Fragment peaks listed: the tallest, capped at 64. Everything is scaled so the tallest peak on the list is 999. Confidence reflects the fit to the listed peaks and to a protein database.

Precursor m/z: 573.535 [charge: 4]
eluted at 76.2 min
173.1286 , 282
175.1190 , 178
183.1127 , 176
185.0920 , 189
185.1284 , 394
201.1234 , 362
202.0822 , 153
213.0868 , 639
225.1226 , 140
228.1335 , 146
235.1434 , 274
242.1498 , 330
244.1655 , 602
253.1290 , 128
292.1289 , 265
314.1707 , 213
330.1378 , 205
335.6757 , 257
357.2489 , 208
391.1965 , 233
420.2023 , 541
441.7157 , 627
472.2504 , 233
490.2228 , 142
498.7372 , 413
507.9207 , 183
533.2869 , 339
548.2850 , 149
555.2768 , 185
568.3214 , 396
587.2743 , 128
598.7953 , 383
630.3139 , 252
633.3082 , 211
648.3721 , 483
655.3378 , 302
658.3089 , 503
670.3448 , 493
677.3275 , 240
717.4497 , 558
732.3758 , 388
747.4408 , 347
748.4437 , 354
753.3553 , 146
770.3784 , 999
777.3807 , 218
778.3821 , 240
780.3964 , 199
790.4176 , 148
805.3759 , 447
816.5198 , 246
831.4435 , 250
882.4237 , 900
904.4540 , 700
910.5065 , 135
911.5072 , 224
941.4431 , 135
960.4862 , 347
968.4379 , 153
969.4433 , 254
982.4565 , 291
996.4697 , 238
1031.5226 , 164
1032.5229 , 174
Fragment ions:
m/z 175.12: y1 +R
m/z 420.20: y4 +GGM
m/z 533.29: y5 +I
m/z 670.34: y6 +H
m/z 335.68: y6(2+)
m/z 882.42: y8 +PD
m/z 441.72: y8(2+)
m/z 996.47: y9 +N
m/z 498.74: y9(2+)
m/z 555.28: y10(2+) +L
m/z 598.80: y11(2+) +S
m/z 655.34: y12(2+) +L
m/z 507.92: y14(3+) +PD
m/z 472.25: b4
m/z 770.38: b7 +PSN
m/z 982.46: b9 +PD
m/z 490.22: y9-NH3(2+)
m/z 753.36: b7-NH3
m/z 228.13: int(IGG)
Possible identities:
* SDLRPSNPDLSLNPDHIGGMR - 99%
Chemical formula: C95H155N31O33S
Backbone bonds with an ion: 11 of 20
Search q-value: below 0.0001
Protein: EF-hand domain-containing protein (NEMVEDRAFT_v1g184535, A7S1I1)
Residues: 635-655
Species: Nematostella vectensis
Order taken from the database: S1-R4, P5-N7, P8-D9, P14-D15, G18-M20

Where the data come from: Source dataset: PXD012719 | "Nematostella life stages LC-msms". Derived from Nematostella vectensis. Enzymatic digestion was performed using trypsin. Spectra were acquired by HCD fragmentation; the instrument was Q Exactive.